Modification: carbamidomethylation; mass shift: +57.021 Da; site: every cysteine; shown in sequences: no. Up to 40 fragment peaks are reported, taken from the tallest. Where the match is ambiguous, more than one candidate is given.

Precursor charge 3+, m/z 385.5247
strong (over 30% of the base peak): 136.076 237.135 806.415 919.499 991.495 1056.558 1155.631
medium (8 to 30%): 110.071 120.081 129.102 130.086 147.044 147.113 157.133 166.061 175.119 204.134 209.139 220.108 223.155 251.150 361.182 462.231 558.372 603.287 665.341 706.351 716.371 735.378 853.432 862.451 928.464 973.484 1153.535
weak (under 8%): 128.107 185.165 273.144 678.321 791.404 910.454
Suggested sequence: YERPFTGER (99%)
Modifications: none
Theoretical neutral mass: 1153.5516 Da
Mass error: +0.6 ppm
Intensity explained: 32%
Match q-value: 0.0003
Observed mass: 1153.552 Da
Annotation:
- F immonium, 120.081
- Y immonium, 136.076
- y1, 175.119
- y3, 361.182
- y4, 462.231
- y6, 706.351
- y7, 862.451
- y8-H2O, 973.484
- y8, 991.495

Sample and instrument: The specimen is from Nicotiana benthamiana. Experimental condition: material: leaf nuclear fractions and isolated Cajal bodies; extract: fluorescence-activated sorted nuclei and particles, crosslink reversed; method: label-free, Orbitrap Exploris 480, top20 HCD; pooled peak list. Digestion protease: trypsin. Where isotope peaks gave a fragment's charge, it was converted to its singly charged m/z.